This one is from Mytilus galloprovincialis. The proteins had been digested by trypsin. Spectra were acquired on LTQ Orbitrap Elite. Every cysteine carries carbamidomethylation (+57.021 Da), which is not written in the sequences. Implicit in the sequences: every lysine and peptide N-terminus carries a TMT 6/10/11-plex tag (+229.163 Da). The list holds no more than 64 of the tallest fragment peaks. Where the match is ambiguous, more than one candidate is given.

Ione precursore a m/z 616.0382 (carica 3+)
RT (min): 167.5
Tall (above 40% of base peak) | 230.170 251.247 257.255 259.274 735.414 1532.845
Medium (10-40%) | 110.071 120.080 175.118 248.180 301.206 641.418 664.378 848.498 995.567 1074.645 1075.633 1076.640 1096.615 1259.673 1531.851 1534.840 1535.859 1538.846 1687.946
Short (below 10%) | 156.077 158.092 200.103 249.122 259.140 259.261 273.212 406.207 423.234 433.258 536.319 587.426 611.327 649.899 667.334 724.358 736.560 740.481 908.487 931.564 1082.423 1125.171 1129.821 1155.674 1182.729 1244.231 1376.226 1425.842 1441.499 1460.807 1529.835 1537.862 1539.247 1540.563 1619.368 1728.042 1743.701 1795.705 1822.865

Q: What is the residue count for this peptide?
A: Its length is 11 residues.

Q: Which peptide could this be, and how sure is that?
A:
  KYTFIAQLFTR [very strong, 99%]

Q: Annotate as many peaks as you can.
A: y1 (175.118) | y3 (423.234) | y4 (536.319) | y5 (664.378) | y6 (735.414) | y7 (848.498) | y8 (995.567) | y9 (1096.615) | y10 (1259.673) | b1 (587.426) | b6 (1182.729) | y1-NH3 (158.092) | y2-NH3 (259.140) | y3-NH3 (406.207) | immonium F (120.080) | whole tag (230.170)

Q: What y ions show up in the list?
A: y1, y3, y4, y5, y6, y7, y8, y9 and y10.

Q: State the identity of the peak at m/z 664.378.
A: The annotation at m/z 664.378 is y5, which stands for the last 5 residues (QLFTR), charge 1+.

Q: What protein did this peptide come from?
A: Uncharacterized protein (MGAL_10B005637, A0A8B6FYG0), residues 958 to 968.